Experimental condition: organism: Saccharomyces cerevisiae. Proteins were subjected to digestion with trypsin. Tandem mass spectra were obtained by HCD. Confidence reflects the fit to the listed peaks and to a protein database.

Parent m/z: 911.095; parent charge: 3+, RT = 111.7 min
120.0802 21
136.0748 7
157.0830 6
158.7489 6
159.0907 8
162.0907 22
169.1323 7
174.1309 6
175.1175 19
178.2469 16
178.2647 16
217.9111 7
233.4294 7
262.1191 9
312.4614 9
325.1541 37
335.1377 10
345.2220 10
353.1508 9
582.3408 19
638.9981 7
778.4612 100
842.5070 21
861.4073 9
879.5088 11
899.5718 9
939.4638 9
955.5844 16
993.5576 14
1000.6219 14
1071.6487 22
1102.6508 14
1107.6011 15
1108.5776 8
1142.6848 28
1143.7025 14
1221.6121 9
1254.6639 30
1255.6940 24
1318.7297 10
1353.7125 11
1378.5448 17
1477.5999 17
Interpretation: (+42.01)-FYTEWGNHDWVFNNTPVFFLR
Estimated confidence: long shot
Peaks accounted for: 175.1175 y1 | 582.3408 y4 | 778.4612 y6 | 879.5088 y7 | 993.5576 y8 | 1107.6011 y9 | 1254.6639 y10 | 1353.7125 y11 | 353.1508 b2 | 1378.5448 b10 | 1477.5999 b11 | 335.1377 b2-H2O | 162.0907 a1 | 325.1541 a2 | 262.1191 internal-FN | 120.0802 immonium F | 136.0748 immonium Y | 159.0907 immonium W